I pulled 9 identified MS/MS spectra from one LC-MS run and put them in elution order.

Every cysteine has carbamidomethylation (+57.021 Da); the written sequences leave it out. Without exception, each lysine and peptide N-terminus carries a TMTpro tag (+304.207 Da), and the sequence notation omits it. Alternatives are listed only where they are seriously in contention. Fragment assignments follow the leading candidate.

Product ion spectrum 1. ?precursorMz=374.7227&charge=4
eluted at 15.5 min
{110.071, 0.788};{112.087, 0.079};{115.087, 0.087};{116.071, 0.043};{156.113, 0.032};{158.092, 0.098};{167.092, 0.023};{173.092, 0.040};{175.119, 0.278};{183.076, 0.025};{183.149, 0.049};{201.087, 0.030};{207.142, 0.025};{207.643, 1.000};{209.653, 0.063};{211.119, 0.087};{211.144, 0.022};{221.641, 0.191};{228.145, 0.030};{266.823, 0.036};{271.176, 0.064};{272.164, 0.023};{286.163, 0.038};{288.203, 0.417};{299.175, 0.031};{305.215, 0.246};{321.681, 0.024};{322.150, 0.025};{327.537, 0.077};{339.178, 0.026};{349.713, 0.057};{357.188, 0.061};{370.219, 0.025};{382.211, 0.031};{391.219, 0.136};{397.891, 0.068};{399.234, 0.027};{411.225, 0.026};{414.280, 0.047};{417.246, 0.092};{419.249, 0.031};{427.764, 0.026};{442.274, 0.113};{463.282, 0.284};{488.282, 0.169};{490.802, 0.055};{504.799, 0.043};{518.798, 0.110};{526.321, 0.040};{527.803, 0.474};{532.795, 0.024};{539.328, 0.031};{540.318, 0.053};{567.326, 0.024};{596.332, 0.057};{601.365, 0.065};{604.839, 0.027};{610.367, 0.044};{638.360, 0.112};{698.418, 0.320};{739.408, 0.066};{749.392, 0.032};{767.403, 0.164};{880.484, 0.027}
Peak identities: 175.119 [y1 +R] | 288.203 [y2 +L] | 417.246 [y3 +E] | 488.282 [y4 +A] | 601.365 [y5 +L] | 698.418 [y6 +P] | 349.713 [y6^2] | 427.764 [y7^2 +R] | 463.282 [y8^2 +A] | 527.803 [y9^2 +E] | 442.274 [b1 +H] | 221.641 [b1^2] | 286.163 [b2^2 +E] | 321.681 [b3^2 +A] | 266.823 [b4^3 +R] | 299.175 [b5^3 +P] | 504.799 [b6^2 +L] | 540.318 [b7^2 +A] | 604.839 [b8^2 +E] | 158.092 [y1-NH3] | 271.176 [y2-NH3] | 399.234 [y3-H2O] | 419.249 [y7-NH3^2] | 518.798 [y9-H2O^2] | 391.219 [b4-NH3^2] | 414.280 [a1] | 370.219 [prec-H2O^4] | 173.092 [int(EA-CO)] | 183.076 [int(EA-H2O)] | 183.149 [int(PL-CO)] | 201.087 [int(EA)] | 211.144 [int(PL)] | 228.145 [int(AR)] | 339.178 [int(EAR-H2O)] | 357.188 [int(EAR)] | 411.225 [int(PLAE)] | 110.071 [immonium H] | 112.087 [immonium R-NH3] | 305.215 [whole tag]
Hits:
1. HEARPLAELR, probability 99%

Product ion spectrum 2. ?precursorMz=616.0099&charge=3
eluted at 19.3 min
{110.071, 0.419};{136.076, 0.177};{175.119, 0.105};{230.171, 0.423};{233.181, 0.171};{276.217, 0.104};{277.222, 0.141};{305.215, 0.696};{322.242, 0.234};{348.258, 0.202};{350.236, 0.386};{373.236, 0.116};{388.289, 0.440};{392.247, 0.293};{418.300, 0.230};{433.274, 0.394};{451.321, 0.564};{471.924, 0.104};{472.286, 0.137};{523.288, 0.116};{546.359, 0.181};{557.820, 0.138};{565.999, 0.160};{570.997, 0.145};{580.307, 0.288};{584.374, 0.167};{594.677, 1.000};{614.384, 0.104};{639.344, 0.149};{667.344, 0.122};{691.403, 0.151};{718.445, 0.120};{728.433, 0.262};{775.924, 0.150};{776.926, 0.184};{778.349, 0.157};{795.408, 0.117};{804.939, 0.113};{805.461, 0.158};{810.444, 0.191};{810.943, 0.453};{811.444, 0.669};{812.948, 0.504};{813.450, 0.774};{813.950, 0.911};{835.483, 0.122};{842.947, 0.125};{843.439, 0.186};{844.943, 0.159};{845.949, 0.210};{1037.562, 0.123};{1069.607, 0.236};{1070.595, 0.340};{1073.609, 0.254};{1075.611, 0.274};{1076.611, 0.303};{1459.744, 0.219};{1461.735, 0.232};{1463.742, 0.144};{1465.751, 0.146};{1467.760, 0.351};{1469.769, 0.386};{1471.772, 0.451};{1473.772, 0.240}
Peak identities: 451.321 [y1 +K] | 614.384 [y2 +Y] | 728.433 [y3 +N] | 418.300 [b1 +L] | 373.236 [b4^2 +GNR] | 1037.562 [y6-CH4SO] | 594.677 [prec-CH4SO^3] | 136.076 [immonium Y] | 305.215 [whole tag]
Hits:
1. LGNRPEM[Oxidation]NYK, probability 90%

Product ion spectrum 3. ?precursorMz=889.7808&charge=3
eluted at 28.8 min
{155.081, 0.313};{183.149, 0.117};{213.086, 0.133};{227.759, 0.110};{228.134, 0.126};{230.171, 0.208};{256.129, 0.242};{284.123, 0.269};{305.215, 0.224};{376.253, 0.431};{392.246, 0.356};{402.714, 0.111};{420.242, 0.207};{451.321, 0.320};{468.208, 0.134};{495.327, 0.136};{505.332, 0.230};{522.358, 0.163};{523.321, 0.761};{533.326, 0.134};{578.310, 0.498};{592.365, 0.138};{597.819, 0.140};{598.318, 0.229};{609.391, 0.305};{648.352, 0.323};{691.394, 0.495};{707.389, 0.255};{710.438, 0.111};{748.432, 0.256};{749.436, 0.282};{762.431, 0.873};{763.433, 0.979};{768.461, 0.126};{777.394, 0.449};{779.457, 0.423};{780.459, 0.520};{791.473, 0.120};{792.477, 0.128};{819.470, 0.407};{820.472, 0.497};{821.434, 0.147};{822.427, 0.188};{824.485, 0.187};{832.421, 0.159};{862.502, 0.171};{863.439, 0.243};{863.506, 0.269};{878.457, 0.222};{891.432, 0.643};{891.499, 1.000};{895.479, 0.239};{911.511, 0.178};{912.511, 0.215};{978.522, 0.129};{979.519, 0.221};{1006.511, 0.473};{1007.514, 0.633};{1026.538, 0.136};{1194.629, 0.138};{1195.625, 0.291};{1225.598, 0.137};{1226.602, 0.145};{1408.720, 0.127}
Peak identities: 451.321 [y1 +K] | 522.358 [y2 +A] | 609.391 [y3 +S] | 710.438 [y4 +T] | 824.485 [y6 +GG] | 911.511 [y7 +S] | 1026.538 [y8 +D] | 1194.629 [y10 +PA] | 597.819 [y10^2] | 392.246 [b1 +S] | 505.332 [b2 +L] | 592.365 [b3 +S] | 707.389 [b4 +D] | 821.434 [b5 +N] | 878.457 [b6 +G] | 1006.511 [b7 +Q] | 978.522 [a7] | 256.129 [int(PGT)] | 284.123 [int(DPA)] | 468.208 [int(PGTPD)] | 305.215 [whole tag]
Hits:
1. SLSDNGQPGTPDPADSGGTSAK, probability 99%

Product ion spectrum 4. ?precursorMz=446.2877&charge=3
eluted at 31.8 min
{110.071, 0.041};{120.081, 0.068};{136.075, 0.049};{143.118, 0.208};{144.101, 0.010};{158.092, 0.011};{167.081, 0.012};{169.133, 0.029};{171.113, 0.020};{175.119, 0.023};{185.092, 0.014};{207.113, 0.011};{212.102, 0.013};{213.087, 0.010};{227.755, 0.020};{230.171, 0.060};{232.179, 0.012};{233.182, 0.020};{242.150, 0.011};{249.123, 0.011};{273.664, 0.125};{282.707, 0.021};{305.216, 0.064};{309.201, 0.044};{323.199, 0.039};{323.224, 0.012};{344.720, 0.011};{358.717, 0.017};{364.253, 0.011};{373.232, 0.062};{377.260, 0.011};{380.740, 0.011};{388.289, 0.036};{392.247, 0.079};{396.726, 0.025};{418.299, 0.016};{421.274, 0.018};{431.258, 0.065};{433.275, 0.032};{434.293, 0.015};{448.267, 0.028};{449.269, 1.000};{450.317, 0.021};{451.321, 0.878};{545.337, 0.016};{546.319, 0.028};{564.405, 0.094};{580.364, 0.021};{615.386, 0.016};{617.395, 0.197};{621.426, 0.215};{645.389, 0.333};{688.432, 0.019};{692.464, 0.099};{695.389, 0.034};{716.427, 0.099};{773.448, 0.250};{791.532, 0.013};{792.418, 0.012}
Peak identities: 451.321 [y1 +K] | 564.405 [y2 +I] | 282.707 [y2^2] | 621.426 [y3 +G] | 692.464 [y4 +A] | 791.532 [y5 +V] | 392.247 [b1 +S] | 449.269 [b2 +G] | 546.319 [b3 +P] | 645.389 [b4 +V] | 716.427 [b5 +A] | 773.448 [b6 +G] | 434.293 [y1-NH3] | 431.258 [b2-H2O] | 364.253 [a1] | 421.274 [a2] | 617.395 [a4] | 688.432 [a5] | 143.118 [int(VA-CO)] | 171.113 [int(VA)] | 242.150 [int(AGI)] | 305.216 [whole tag]
Hits:
1. SGPVAGIK, probability 99%

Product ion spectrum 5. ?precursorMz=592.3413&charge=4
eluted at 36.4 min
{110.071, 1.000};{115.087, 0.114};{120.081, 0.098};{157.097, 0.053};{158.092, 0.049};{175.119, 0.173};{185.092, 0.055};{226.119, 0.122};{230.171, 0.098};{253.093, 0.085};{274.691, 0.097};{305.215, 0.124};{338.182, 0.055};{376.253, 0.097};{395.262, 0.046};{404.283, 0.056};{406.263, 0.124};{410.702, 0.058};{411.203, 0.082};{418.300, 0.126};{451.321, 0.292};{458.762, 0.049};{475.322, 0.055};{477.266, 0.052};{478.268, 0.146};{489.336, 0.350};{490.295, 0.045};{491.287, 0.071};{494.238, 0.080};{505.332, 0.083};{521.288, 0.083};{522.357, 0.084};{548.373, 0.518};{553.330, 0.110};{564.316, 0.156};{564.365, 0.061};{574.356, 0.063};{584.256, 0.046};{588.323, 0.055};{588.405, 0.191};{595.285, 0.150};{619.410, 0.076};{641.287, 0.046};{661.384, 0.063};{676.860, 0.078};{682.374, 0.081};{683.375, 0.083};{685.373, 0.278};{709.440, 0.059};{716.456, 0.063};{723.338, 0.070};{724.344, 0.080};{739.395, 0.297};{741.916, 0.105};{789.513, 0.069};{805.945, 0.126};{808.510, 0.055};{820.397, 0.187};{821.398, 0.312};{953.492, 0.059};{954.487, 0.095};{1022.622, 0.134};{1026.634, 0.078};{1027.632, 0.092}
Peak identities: 451.321 [y1 +K] | 548.373 [y2 +P] | 274.691 [y2^2] | 619.410 [y3 +A] | 418.300 [b1 +L] | 489.336 [b2 +A] | 588.405 [b3 +V] | 716.456 [b4 +Q] | 685.373 [b10^2] | 741.916 [b11^2 +I] | 805.945 [b12^2 +Q] | 676.860 [b10-NH3^2] | 253.093 [int(HD)] | 338.182 [int(SLH)] | 494.238 [int(HDIQ)] | 110.071 [immonium H] | 305.215 [whole tag]
Hits:
1. LAVQNSSLHDIQHAPK, probability 99%

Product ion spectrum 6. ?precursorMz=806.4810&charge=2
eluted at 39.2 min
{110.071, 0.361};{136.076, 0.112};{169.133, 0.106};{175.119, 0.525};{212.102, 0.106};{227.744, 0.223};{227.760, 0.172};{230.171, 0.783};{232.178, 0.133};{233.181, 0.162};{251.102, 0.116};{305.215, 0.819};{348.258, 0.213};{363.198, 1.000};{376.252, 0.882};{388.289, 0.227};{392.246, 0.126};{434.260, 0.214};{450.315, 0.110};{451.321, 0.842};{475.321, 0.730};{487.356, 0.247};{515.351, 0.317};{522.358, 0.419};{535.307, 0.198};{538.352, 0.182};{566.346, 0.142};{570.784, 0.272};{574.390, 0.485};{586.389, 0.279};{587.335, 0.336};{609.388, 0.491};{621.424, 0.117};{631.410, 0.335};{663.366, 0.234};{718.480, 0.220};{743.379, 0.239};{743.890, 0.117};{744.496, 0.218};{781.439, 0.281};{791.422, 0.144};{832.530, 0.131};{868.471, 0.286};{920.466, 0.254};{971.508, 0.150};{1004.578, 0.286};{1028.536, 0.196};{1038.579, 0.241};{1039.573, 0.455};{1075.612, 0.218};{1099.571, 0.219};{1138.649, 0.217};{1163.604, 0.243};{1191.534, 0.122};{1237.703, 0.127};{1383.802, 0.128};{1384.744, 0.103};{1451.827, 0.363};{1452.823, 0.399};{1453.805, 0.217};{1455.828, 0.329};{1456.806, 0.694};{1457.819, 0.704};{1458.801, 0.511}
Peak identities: 451.321 [y1 +K] | 538.352 [y2 +S] | 609.388 [y3 +A] | 781.439 [y5 +GD] | 868.471 [y6 +S] | 1038.579 [y8 +GL] | 376.252 [b1 +A] | 475.321 [b2 +V] | 574.390 [b3 +V] | 631.410 [b4 +G] | 744.496 [b5 +L] | 348.258 [a1] | 305.215 [whole tag]
Hits:
1. AVVGLSGDASK, probability 99%

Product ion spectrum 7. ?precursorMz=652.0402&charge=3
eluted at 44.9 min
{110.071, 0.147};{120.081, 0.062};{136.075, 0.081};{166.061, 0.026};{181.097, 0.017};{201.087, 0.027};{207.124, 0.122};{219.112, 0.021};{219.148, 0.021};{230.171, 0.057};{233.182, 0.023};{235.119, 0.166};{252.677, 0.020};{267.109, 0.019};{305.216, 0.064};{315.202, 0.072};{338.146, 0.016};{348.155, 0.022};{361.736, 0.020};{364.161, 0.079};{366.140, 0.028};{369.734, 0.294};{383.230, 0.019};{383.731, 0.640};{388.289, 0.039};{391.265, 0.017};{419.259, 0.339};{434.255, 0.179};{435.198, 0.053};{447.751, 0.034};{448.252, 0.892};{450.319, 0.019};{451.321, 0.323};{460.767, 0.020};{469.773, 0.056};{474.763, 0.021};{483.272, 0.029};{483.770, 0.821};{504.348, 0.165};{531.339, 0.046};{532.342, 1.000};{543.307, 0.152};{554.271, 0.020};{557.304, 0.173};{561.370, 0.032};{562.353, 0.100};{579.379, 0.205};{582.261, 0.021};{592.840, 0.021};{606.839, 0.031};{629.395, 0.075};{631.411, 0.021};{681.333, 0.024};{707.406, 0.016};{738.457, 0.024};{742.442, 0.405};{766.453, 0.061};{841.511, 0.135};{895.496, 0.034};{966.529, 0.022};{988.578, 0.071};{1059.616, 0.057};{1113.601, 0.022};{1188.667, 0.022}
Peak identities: 451.321 [y1 +K] | 579.379 [y2 +Q] | 742.442 [y3 +Y] | 841.511 [y4 +V] | 988.578 [y5 +F] | 1059.616 [y6 +A] | 1188.667 [y7 +E] | 419.259 [b1 +N] | 532.342 [b2 +I] | 629.395 [b3 +P] | 766.453 [b4 +H] | 383.731 [b4^2] | 895.496 [b5 +E] | 448.252 [b5^2] | 966.529 [b6 +A] | 483.770 [b6^2] | 1113.601 [b7 +F] | 557.304 [b7^2] | 606.839 [b8^2 +V] | 561.370 [y2-H2O] | 562.353 [y2-NH3] | 474.763 [b6-H2O^2] | 391.265 [a1] | 504.348 [a2] | 738.457 [a4] | 201.087 [int(EA)] | 207.124 [int(PH-CO)] | 219.112 [int(AF)] | 235.119 [int(PH)] | 267.109 [int(HE)] | 338.146 [int(HEA)] | 348.155 [int(EAF)] | 364.161 [int(PHE)] | 435.198 [int(PHEA)] | 681.333 [int(PHEAFV)] | 110.071 [immonium H] | 120.081 [immonium F] | 136.075 [immonium Y] | 305.216 [whole tag]
Hits:
1. NIPHEAFVYQK, probability 99%

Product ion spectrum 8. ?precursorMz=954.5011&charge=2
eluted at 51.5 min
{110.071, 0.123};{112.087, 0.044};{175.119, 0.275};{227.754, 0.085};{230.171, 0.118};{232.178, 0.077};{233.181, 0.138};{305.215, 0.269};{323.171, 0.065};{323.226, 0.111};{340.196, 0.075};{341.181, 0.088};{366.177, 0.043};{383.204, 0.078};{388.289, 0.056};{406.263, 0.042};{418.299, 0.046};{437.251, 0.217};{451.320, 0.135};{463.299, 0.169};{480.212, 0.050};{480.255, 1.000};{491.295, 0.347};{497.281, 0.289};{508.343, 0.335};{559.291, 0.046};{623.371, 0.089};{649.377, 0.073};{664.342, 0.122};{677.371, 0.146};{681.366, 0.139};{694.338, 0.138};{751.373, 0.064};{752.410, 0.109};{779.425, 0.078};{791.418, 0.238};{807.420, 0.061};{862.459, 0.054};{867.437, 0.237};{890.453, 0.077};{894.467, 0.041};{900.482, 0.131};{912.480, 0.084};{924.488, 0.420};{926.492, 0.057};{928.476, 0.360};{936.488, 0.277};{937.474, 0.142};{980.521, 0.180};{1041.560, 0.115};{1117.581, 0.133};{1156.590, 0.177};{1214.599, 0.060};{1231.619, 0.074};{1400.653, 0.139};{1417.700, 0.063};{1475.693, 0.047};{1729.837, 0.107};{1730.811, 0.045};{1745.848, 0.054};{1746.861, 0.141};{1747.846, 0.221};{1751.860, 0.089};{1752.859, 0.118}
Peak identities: 451.320 [y1 +K] | 508.343 [y2 +G] | 623.371 [y3 +D] | 752.410 [y4 +E] | 867.437 [y5 +D] | 980.521 [y6 +I] | 1117.581 [y7 +H] | 559.291 [y7^2] | 1231.619 [y8 +N] | 1417.700 [y9 +W] | 491.295 [b1 +W] | 677.371 [b2 +W] | 791.418 [b3 +N] | 928.476 [b4 +H] | 1041.560 [b5 +I] | 1156.590 [b6 +D] | 1400.653 [b8 +ED] | 1214.599 [y8-NH3] | 463.299 [a1] | 649.377 [a2] | 900.482 [a4] | 366.177 [int(HID)] | 110.071 [immonium H] | 305.215 [whole tag]
Hits:
1. WWNHIDEDGK, probability 99%

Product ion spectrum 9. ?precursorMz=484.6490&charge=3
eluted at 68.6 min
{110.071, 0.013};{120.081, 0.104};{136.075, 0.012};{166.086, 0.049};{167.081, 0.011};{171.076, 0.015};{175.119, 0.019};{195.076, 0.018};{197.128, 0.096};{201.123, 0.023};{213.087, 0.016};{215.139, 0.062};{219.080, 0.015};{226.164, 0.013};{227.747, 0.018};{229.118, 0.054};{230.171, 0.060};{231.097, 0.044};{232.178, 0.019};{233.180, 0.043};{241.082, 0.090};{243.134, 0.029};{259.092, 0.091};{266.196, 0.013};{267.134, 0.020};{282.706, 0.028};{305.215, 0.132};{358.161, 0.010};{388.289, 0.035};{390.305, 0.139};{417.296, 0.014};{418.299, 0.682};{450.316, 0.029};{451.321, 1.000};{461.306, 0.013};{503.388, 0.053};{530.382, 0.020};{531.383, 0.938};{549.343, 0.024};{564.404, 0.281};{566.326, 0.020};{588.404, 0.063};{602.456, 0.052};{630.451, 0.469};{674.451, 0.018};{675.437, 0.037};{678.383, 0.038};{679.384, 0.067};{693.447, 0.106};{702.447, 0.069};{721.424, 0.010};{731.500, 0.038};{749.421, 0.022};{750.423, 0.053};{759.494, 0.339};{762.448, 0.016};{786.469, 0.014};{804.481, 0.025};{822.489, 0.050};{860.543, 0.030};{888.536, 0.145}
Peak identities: 451.321 [y1 +K] | 226.164 [y1^2] | 564.404 [y2 +I] | 282.706 [y2^2] | 693.447 [y3 +E] | 822.489 [y4 +E] | 418.299 [b1 +L] | 531.383 [b2 +L] | 630.451 [b3 +V] | 759.494 [b4 +E] | 888.536 [b5 +E] | 675.437 [y3-H2O] | 804.481 [y4-H2O] | 390.305 [a1] | 503.388 [a2] | 602.456 [a3] | 731.500 [a4] | 860.543 [a5] | 201.123 [int(VE-CO)] | 215.139 [int(EI-CO)] | 229.118 [int(VE)] | 231.097 [int(EE-CO)] | 241.082 [int(EE-H2O)] | 243.134 [int(EI)] | 259.092 [int(EE)] | 358.161 [int(VEE)] | 305.215 [whole tag]
Hits:
1. LLVEEIK, probability 90%
2. LLVEELK, probability 5%

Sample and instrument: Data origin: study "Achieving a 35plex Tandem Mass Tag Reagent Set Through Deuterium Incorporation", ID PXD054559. Sample source (organism): Homo sapiens. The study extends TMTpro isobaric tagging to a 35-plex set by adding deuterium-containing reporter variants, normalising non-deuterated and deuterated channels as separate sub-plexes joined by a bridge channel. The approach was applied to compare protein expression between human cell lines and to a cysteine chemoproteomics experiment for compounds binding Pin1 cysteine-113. Sample conditions: material: cells. The proteins underwent trypsin digestion. Precursors were fragmented using HCD.